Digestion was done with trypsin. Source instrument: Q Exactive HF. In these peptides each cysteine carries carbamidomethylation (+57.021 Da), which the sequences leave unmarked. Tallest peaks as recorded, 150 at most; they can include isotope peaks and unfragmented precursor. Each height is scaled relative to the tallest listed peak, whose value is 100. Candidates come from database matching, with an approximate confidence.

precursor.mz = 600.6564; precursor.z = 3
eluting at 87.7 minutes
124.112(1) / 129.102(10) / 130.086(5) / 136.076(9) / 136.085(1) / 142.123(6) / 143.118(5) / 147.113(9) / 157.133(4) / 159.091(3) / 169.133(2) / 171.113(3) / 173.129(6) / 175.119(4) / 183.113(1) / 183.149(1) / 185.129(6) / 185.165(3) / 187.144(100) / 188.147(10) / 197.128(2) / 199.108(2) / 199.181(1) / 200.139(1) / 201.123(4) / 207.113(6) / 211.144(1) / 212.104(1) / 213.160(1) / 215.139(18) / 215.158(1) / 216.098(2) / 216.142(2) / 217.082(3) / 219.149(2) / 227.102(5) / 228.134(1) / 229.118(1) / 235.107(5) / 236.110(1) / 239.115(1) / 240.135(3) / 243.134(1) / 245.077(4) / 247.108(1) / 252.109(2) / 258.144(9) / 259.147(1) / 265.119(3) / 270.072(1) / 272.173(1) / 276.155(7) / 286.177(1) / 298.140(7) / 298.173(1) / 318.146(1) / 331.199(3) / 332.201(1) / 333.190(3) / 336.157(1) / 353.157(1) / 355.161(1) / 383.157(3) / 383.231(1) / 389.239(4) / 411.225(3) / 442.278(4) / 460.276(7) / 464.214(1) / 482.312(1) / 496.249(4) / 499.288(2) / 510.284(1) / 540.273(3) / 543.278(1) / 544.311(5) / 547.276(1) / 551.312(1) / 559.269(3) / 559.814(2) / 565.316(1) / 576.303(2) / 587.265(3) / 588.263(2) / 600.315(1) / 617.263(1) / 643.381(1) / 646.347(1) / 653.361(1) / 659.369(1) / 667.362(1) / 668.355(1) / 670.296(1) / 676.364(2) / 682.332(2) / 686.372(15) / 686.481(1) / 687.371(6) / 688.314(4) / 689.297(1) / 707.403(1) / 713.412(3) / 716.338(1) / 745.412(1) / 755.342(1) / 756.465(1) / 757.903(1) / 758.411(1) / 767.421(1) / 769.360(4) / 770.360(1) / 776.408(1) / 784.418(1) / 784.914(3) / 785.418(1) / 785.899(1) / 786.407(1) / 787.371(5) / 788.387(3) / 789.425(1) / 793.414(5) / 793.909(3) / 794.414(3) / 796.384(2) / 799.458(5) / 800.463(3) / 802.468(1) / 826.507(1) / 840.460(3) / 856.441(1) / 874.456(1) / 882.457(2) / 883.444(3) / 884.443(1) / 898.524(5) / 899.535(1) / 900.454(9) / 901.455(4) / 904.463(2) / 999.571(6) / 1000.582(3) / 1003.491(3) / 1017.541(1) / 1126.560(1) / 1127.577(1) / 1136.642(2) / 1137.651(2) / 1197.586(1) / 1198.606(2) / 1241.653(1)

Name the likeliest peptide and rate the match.
1. TIAYTNHTVLPEALEK: 99%

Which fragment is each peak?
187.144 [a2], 215.139 [b2], 686.372 [y6], 188.147 [a2 13C], 129.102 [y1-H2O], 147.113 [y1], 258.144 [y2-H2O], 136.076 [Y immonium], 460.276 [y4], 276.155 [y2], 298.140 [int PEA], 999.571 [y9], 687.371 [y6 13C], 207.113 [int AY-CO], 173.129 [int TV-CO], 185.129 [int IA], 235.107 [int AY], 799.458 [y7], 130.086 [y1-NH3], 227.102 [int PE], 793.414 [y14^2+], 898.524 [y8], 389.239 [y3], 157.133 [int IA-CO], 201.123 [int TV], 793.909 [y14^2+ 13C], 794.414 [y14^2+ 13C2], 185.165 [int VL-CO], 265.119 [int YT], 411.225 [int LPEA], 1000.582 [y9 13C], 800.463 [y7 13C], 197.128 [b2-H2O], 216.142 [b2 13C], 216.098 [int TN], 252.109 [int NH], 199.108 [int PE-CO], 559.814 [y10-H2O^2+], 676.364 [y12^2+], 286.177 [b3], 213.160 [int VL], 353.157 [int TNH], 668.355 [y6-H2O], 336.157 [int AYT], 183.113 [int TV-H2O], 758.411 [y13^2+ 13C], 259.147 [y2-H2O 13C], 239.115 [int HT], 211.144 [int LP], 247.108 [int YT-H2O], 243.134 [int LE], 667.362 [y12-H2O^2+], 757.903 [y13^2+], 236.110 [int AY 13C], 183.149 [int LP-CO], 318.146 [int AYT-H2O]

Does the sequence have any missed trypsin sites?
Missed sites: 0.